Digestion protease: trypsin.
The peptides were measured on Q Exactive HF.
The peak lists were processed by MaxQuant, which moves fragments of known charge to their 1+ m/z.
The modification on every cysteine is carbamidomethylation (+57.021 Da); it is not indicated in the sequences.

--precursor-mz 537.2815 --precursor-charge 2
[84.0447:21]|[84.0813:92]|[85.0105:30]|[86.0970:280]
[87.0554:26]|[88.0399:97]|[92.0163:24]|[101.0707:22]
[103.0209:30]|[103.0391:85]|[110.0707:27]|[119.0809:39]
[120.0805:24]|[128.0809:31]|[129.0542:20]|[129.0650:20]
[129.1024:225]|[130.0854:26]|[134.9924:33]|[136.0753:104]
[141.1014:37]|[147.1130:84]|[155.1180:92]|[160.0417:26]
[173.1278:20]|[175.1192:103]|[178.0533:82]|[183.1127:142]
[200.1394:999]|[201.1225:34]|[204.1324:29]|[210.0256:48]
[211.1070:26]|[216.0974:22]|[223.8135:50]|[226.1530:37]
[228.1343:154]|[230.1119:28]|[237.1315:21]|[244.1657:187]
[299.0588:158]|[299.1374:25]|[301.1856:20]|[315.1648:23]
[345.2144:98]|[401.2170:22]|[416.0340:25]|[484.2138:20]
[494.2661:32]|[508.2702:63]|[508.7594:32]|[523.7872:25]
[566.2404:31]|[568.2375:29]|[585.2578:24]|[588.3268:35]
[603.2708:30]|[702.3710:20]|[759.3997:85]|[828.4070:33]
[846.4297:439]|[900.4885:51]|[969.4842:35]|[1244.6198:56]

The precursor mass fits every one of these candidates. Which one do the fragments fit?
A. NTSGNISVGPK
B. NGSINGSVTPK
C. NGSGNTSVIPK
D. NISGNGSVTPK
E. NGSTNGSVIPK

Pick D, NISGNGSVTPK.

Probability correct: 0.99
What each peak is: 84.0813 (immonium K-NH3), 86.0970 (immonium L/I), 87.0554 (a1), 129.1024 (y1-H2O), 130.0854 (y1-NH3), 147.1130 (y1), 173.1278 (internal IS-CO), 183.1127 (internal IS-H2O), 200.1394 (a2), 201.1225 (internal IS), 211.1070 (b2-NH3), 226.1530 (y2-H2O), 228.1343 (b2), 244.1657 (y2), 315.1648 (b3), 345.2144 (y3), 588.3268 (y6), 702.3710 (y7), 759.3997 (y8), 846.4297 (y9)